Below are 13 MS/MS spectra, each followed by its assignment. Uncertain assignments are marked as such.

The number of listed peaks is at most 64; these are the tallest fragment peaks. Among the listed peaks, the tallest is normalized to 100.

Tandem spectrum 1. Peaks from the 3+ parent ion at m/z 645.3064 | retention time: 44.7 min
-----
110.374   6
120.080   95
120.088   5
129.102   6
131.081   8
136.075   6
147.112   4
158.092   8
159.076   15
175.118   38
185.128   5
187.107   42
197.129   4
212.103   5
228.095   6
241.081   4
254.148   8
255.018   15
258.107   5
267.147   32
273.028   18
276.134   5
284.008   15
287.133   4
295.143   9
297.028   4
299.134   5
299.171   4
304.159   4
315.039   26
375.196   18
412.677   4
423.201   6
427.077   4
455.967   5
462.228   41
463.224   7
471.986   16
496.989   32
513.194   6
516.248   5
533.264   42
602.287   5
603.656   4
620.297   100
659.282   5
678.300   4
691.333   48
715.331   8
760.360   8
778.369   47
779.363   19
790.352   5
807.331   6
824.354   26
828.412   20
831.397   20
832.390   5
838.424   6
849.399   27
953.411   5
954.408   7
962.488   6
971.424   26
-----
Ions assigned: 120.080 -> imm. F, 131.081 -> internal-AS-28, 158.092 -> y1-17, 159.076 -> internal-AS, 175.118 -> y1, 185.128 -> internal-LA, 258.107 -> internal-QE, 267.147 -> a2, 276.134 -> internal-FQ, 287.133 -> y2-17, 295.143 -> b2, 304.159 -> y2, 375.196 -> y3, 423.201 -> b3, 462.228 -> y4, 533.264 -> y5, 602.287 -> y6-18, 620.297 -> y6, 691.333 -> y7, 760.360 -> y8-18, 778.369 -> y8, 807.331 -> b7-17, 824.354 -> b7, 831.397 -> y9-18, 849.399 -> y9, 953.411 -> b8-18, 954.408 -> b8-17, 962.488 -> y10, 971.424 -> b8
Assignment: FFQGSQEFLASASASAER isolated at M+1, probability 90%

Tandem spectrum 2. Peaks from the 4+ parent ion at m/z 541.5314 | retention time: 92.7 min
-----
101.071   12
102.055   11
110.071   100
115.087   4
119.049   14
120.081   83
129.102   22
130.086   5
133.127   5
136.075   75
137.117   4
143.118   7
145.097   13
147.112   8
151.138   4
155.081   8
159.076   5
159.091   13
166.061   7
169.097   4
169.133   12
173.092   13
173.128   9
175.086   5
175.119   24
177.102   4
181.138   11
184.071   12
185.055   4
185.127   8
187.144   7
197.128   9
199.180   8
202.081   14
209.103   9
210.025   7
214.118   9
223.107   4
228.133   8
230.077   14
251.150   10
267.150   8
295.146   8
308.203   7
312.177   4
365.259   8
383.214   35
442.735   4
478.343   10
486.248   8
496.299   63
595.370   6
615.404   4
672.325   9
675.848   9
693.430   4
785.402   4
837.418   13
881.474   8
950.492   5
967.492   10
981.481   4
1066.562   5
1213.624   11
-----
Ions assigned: 101.071 -> imm. Q, 110.071 -> imm. H, 120.081 -> imm. F, 145.097 -> internal-TA-28, 155.081 -> internal-TA-18, 173.092 -> internal-TA, 175.119 -> y1, 185.127 -> internal-LA, 202.081 -> a2, 209.103 -> internal-AH, 214.118 -> internal-NV, 228.133 -> internal-VQ, 230.077 -> b2, 251.150 -> internal-LH, 295.146 -> y2-17, 312.177 -> y2, 383.214 -> y3, 496.299 -> y4, 595.370 -> y5, 675.848 -> y12^2, 881.474 -> y16^2, 950.492 -> y9-17, 967.492 -> y9, 1066.562 -> y10, 1213.624 -> y11
Assignment: NDTAAVQLHFVSGNNVLAHR, probability 99%

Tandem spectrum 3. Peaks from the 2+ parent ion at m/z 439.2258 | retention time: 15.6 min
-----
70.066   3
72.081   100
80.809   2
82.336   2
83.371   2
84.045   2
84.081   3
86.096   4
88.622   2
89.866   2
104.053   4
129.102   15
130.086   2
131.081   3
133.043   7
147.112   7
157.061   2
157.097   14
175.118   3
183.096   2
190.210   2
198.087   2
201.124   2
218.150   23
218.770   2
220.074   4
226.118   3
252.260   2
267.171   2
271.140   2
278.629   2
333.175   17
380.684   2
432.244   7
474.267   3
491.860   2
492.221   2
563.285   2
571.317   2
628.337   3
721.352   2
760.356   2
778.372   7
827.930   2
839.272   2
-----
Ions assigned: 72.081 -> imm. V, 84.081 -> imm. K-17, 104.053 -> imm. M, 129.102 -> a2, 130.086 -> y1-17, 147.112 -> y1, 157.097 -> b2, 201.124 -> y2-17, 218.150 -> y2, 226.118 -> b3-18, 333.175 -> y3, 380.684 -> y8-18^2, 432.244 -> y4, 563.285 -> y5, 721.352 -> y7, 760.356 -> y8-18, 778.372 -> y8
Assignment: VGSAMVN(deam)AK, probability 99%

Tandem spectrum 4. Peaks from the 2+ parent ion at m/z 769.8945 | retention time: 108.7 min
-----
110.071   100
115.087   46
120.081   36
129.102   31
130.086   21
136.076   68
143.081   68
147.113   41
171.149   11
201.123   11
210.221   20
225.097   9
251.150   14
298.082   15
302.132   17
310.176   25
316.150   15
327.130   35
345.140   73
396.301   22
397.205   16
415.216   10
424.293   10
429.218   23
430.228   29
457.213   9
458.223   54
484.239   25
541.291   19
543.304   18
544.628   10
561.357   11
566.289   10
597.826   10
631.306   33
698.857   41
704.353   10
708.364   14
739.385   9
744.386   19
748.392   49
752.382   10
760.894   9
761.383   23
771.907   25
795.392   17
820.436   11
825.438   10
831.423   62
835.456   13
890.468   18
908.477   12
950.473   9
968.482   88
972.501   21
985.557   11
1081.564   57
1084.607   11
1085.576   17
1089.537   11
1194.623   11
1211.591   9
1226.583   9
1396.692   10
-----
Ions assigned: 110.071 -> imm. H, 115.087 -> a1, 120.081 -> imm. F, 129.102 -> y1-18, 130.086 -> y1-17, 136.076 -> imm. Y, 143.081 -> b1, 147.113 -> y1, 201.123 -> internal-SI, 225.097 -> internal-HS, 251.150 -> internal-LH, 310.176 -> y2, 316.150 -> internal-SDI, 327.130 -> b3-18, 345.140 -> b3, 397.205 -> y3, 430.228 -> a4, 458.223 -> b4, 484.239 -> y4, 541.291 -> y9^2, 597.826 -> y10^2, 631.306 -> y5, 698.857 -> y12^2, 708.364 -> b6, 744.386 -> y6, 760.894 -> precursor-18^2, 761.383 -> precursor-17^2, 795.392 -> b7, 831.423 -> y7, 890.468 -> b8-18, 908.477 -> b8, 950.473 -> y8-18, 968.482 -> y8, 1081.564 -> y9, 1211.591 -> b11-18, 1396.692 -> y12
Assignment: (carb)-VSDILHSIFSSYK, probability 99%

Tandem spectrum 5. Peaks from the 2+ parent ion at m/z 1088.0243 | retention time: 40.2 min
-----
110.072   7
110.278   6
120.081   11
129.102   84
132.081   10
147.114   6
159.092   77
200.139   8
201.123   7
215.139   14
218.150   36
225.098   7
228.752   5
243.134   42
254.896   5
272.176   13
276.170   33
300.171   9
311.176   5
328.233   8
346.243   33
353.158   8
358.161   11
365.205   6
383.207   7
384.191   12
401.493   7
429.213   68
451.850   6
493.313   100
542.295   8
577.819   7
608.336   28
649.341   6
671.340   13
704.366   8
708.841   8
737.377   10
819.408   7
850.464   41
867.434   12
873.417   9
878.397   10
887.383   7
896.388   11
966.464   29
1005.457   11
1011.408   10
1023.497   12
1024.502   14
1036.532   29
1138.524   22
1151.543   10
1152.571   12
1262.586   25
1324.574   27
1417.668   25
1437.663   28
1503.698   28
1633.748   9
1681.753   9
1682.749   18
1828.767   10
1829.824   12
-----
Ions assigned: 110.072 -> imm. H, 120.081 -> imm. F, 129.102 -> y1-18, 147.114 -> y1, 159.092 -> imm. W, 200.139 -> y2-18, 201.123 -> y2-17, 215.139 -> a2, 218.150 -> y2, 225.098 -> internal-SH, 243.134 -> b2, 272.176 -> internal-WL-28, 276.170 -> internal-FK, 300.171 -> internal-WL, 328.233 -> y3-18, 346.243 -> y3, 353.158 -> internal-SHQ, 358.161 -> internal-DIE, 429.213 -> b3, 493.313 -> y4, 542.295 -> b4, 608.336 -> y5, 671.340 -> b5, 708.841 -> y12^2, 737.377 -> y6, 850.464 -> y7, 873.417 -> y15^2, 966.464 -> y16^2, 1005.457 -> b17-18^2, 1023.497 -> b8, 1024.502 -> b8 13C, 1036.532 -> y9, 1138.524 -> b9, 1151.543 -> y10, 1262.586 -> y11-17, 1324.574 -> b11, 1437.663 -> b12, 1503.698 -> y13, 1681.753 -> b14, 1682.749 -> b14 13C, 1828.767 -> b15
Assignment: IEWLESHQDADIEDFKAK isolated at M+1, probability 90%

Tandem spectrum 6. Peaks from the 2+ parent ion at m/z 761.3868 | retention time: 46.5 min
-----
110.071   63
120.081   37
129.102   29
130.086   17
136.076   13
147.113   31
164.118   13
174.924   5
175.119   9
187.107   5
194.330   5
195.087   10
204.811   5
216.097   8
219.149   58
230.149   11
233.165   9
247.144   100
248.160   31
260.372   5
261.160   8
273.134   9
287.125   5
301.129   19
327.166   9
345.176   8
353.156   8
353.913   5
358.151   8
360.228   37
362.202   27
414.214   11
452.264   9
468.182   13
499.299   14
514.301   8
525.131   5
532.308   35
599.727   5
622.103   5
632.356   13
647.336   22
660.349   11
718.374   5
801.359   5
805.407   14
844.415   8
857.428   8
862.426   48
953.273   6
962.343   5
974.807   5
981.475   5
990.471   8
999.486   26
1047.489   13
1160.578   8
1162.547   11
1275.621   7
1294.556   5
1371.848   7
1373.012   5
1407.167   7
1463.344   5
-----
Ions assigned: 110.071 -> imm. H, 120.081 -> imm. F, 129.102 -> y1-18, 130.086 -> y1-17, 136.076 -> imm. Y, 147.113 -> y1, 195.087 -> internal-HG, 216.097 -> internal-NT, 219.149 -> a2, 230.149 -> y2-18, 233.165 -> internal-FI-28, 247.144 -> b2, 248.160 -> y2, 261.160 -> internal-FI, 273.134 -> internal-YH-28, 301.129 -> internal-YH, 345.176 -> y3-17, 353.156 -> internal-HGSA, 358.151 -> internal-YHG, 360.228 -> b3, 362.202 -> y3, 414.214 -> internal-IYH, 514.301 -> y5-18, 532.308 -> y5, 632.356 -> a5, 647.336 -> y6, 660.349 -> b5, 718.374 -> y7, 805.407 -> y8, 844.415 -> y9-18, 857.428 -> b8-18, 862.426 -> y9, 981.475 -> y10-18, 990.471 -> b9, 999.486 -> y10, 1047.489 -> b10, 1160.578 -> b11, 1162.547 -> y11, 1275.621 -> y12
Assignment: VFIYHGSAN(deam)GINTK, probability 99%

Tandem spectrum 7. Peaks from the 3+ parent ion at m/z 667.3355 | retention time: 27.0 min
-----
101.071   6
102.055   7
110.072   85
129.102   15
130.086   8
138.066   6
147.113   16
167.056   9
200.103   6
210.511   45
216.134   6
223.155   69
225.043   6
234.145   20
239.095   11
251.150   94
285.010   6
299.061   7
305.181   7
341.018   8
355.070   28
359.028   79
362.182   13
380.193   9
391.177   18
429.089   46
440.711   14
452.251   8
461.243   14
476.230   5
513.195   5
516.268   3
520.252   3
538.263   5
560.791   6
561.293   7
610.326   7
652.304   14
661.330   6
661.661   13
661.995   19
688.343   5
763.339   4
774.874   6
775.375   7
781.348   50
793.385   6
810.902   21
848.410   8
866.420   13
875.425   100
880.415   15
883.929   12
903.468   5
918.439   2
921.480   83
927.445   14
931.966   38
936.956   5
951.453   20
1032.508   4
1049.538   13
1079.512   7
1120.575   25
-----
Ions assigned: 101.071 -> imm. Q, 102.055 -> imm. E, 110.072 -> imm. H, 129.102 -> y1-18, 130.086 -> y1-17, 147.113 -> y1, 200.103 -> internal-AQ, 216.134 -> y2-18, 223.155 -> a2, 234.145 -> y2, 251.150 -> b2, 305.181 -> y3, 362.182 -> b3-18, 380.193 -> b3, 391.177 -> b7^2, 440.711 -> b8^2, 452.251 -> y4, 461.243 -> y8^2, 476.230 -> b9^2, 516.268 -> y9-18^2, 520.252 -> b5-18, 538.263 -> b5, 560.791 -> y10^2, 561.293 -> y10^2 13C, 610.326 -> y11^2, 652.304 -> b6, 661.330 -> precursor-18^3, 661.661 -> precursor-17^3, 661.995 -> precursor-17^3 13C, 688.343 -> internal-PSREFA, 763.339 -> b7-18, 774.874 -> b14^2, 775.375 -> b14^2 13C, 781.348 -> b7, 810.902 -> y15^2, 848.410 -> b15^2, 866.420 -> y16-18^2, 875.425 -> y16^2, 880.415 -> b8, 883.929 -> b16^2, 903.468 -> y8-18, 918.439 -> b17-18^2, 921.480 -> y8, 927.445 -> b17^2, 931.966 -> y17^2, 951.453 -> b9, 1032.508 -> y9-17, 1049.538 -> y9, 1079.512 -> b10, 1120.575 -> y10
Assignment: HLEGTNEVAQPSREFASK, probability 99%

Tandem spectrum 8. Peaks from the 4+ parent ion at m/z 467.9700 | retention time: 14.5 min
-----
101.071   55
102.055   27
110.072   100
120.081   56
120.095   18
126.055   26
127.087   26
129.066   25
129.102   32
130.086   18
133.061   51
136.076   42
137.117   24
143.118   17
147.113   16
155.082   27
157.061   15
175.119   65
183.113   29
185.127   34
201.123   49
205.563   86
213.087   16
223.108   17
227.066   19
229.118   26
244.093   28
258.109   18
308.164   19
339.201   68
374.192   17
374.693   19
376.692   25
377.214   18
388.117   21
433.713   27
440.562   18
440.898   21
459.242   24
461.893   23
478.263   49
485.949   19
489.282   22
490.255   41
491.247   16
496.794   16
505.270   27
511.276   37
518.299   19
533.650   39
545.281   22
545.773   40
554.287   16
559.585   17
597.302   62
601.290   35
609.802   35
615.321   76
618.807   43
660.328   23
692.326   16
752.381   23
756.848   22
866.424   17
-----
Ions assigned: 101.071 -> imm. Q, 102.055 -> imm. E, 110.072 -> imm. H, 175.119 -> y1, 201.123 -> a2, 229.118 -> b2, 244.093 -> internal-DQ, 258.109 -> internal-QE, 308.164 -> y5^2, 376.692 -> y6^2, 377.214 -> y3, 433.713 -> y7^2, 478.263 -> y4, 490.255 -> y8^2, 545.281 -> y9-18^2, 545.773 -> y9-17^2, 554.287 -> y9^2, 609.802 -> y10-18^2, 615.321 -> y5, 618.807 -> y10^2, 660.328 -> y11-64^2, 692.326 -> y11^2, 752.381 -> y6, 756.848 -> y12^2, 866.424 -> y7
Assignment: LDQEM(ox)EQLNHHTTTR, probability 99%

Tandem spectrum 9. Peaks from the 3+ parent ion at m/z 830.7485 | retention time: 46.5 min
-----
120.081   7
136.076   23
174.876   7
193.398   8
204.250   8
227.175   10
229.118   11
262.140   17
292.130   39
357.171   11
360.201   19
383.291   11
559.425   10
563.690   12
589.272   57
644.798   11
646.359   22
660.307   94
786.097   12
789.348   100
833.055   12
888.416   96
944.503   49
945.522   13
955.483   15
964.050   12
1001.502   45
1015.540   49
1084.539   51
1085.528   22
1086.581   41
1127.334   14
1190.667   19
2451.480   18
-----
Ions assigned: 136.076 -> imm. Y, 227.175 -> internal-LL, 229.118 -> internal-LD, 292.130 -> internal-YQ, 360.201 -> y3, 589.272 -> y5, 660.307 -> y6, 789.348 -> y7, 888.416 -> y8, 955.483 -> b9, 1001.502 -> y9, 1084.539 -> b10
Assignment: AVLDREEAAEYQLLVEANDQGR isolated at M+1, probability 90%

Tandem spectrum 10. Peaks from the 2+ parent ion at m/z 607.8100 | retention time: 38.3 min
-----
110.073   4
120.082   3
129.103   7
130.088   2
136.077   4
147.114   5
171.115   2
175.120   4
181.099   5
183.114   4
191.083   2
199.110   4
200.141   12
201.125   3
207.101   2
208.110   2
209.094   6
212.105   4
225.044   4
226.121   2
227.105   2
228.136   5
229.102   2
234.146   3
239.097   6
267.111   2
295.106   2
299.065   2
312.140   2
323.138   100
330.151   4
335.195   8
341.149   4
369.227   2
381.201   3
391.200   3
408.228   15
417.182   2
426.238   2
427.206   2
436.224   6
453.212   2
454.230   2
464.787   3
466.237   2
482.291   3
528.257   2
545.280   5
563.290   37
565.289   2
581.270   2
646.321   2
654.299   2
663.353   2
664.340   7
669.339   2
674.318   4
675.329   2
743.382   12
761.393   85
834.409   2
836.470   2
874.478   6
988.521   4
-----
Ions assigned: 129.103 -> y1-18, 130.088 -> y1-17, 147.114 -> y1, 199.110 -> a2, 200.141 -> internal-NL-28, 209.094 -> b2-18, 212.105 -> internal-PN, 227.105 -> b2, 228.136 -> internal-NL, 229.102 -> internal-PM, 234.146 -> y2, 312.140 -> internal-TPM-18, 323.138 -> b3-18, 330.151 -> internal-TPM, 335.195 -> y3, 341.149 -> b3, 381.201 -> y7^2, 417.182 -> internal-PMTS, 426.238 -> a4, 427.206 -> internal-PTPM, 436.224 -> b4-18, 454.230 -> b4, 466.237 -> y4, 528.257 -> internal-PTPMT, 545.280 -> y5-18, 563.290 -> y5, 664.340 -> y6, 743.382 -> y7-18, 761.393 -> y7, 874.478 -> y8, 988.521 -> y9
Assignment: EPNLPTPMTSK, probability 90%

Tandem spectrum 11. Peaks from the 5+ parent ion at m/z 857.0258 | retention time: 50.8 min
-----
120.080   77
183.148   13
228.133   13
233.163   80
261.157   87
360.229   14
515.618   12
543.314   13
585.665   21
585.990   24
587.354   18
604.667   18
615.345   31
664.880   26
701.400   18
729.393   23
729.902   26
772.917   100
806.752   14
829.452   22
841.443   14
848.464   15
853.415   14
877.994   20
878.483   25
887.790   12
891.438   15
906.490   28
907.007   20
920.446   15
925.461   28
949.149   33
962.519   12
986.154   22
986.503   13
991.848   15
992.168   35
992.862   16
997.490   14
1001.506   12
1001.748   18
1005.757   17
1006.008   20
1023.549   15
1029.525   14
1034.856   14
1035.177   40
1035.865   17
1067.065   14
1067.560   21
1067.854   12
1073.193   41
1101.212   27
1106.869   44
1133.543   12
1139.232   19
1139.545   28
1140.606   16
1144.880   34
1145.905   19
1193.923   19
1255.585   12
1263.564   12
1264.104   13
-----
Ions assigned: 120.080 -> imm. F, 228.133 -> internal-LN, 233.163 -> a2, 261.157 -> b2, 360.229 -> b3, 515.618 -> y13^3, 585.665 -> y15^3, 587.354 -> b6, 604.667 -> y16^3, 615.345 -> y10^2, 664.880 -> y11^2, 701.400 -> b7, 729.393 -> y12^2, 772.917 -> y13^2, 829.452 -> y14^2, 848.464 -> b8, 853.415 -> precursor-17^5, 877.994 -> y15^2, 887.790 -> y23^3, 906.490 -> y16^2, 925.461 -> y24^3, 949.149 -> y25^3, 962.519 -> b9, 991.848 -> y26^3, 1023.549 -> y18^2, 1034.856 -> y27^3, 1067.065 -> y19^2, 1067.560 -> y19^2 13C, 1073.193 -> y28^3, 1106.869 -> y29^3, 1140.606 -> y20^2, 1144.880 -> y30^3, 1193.923 -> y31^3, 1263.564 -> b23^2
Assignment: LFVGGLNFNTDEQALEDHFSSFGPISEVVVVKDRETQR isolated at M+1, probability 55%; LFVGGLNFNTDEQ(deam)ALEDHFSSFGPISEVVVVKDRETQR, probability 20%; LFVGGLNFN(deam)TDEQALEDHFSSFGPISEVVVVKDRETQR, probability 10%

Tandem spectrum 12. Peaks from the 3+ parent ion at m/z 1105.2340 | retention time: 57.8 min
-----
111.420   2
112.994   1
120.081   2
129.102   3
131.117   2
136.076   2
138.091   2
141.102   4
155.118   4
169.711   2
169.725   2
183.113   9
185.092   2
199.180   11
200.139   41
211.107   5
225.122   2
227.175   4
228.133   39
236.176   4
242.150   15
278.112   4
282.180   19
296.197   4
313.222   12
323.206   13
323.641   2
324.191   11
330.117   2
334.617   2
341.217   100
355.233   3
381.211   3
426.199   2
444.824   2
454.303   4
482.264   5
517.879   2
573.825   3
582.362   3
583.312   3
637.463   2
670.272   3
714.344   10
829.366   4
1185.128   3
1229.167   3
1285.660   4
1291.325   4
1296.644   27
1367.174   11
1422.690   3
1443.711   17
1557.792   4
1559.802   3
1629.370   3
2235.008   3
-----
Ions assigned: 120.081 -> imm. F, 129.102 -> y1-18, 136.076 -> imm. Y, 199.180 -> internal-LL-28, 200.139 -> a2, 211.107 -> b2-17, 227.175 -> internal-LL, 228.133 -> b2, 242.150 -> internal-LQ, 278.112 -> internal-YN, 313.222 -> a3, 323.206 -> b3-18, 324.191 -> b3-17, 341.217 -> b3, 355.233 -> internal-LLQ, 381.211 -> y3, 454.303 -> b4, 482.264 -> y4, 582.362 -> b5, 583.312 -> y5, 714.344 -> y6, 829.366 -> y7, 1296.644 -> y11, 1443.711 -> y12
Assignment: NLLLQYNSGEDLAVNIIFPEKIDMTTFSK, probability 90%

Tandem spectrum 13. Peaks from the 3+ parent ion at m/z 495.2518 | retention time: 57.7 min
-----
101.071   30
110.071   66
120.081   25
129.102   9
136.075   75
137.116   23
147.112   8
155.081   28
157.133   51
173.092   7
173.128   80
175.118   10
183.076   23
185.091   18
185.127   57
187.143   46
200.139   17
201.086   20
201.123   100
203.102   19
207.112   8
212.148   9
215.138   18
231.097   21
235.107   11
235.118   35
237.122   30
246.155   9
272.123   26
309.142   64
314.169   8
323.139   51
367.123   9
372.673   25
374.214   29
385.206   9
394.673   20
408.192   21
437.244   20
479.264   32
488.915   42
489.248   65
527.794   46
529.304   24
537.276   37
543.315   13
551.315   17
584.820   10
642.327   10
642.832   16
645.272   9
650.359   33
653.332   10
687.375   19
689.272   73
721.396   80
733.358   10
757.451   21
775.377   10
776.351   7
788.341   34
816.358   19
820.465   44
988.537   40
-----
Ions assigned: 101.071 -> a1, 110.071 -> imm. H, 136.075 -> imm. Y, 157.133 -> internal-AL-28, 175.118 -> y1, 183.076 -> b2-17, 185.127 -> internal-AL, 235.118 -> internal-PH, 246.155 -> y2, 323.139 -> b6-18^2, 372.673 -> b7-18^2, 374.214 -> y3, 408.192 -> b8-18^2, 479.264 -> y8^2, 488.915 -> precursor-18^3, 489.248 -> precursor-18^3 13C, 527.794 -> y9^2, 537.276 -> y4, 642.327 -> y11^2, 642.832 -> y11^2 13C, 645.272 -> b6-18, 650.359 -> y5, 721.396 -> y6, 816.358 -> b8-17, 820.465 -> y7
Assignment: QADNPHVALYQAR isolated at M+1, probability 85%

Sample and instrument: Sample: Homo sapiens. The enzyme used for digestion was trypsin. MS2 fragmentation method: HCD.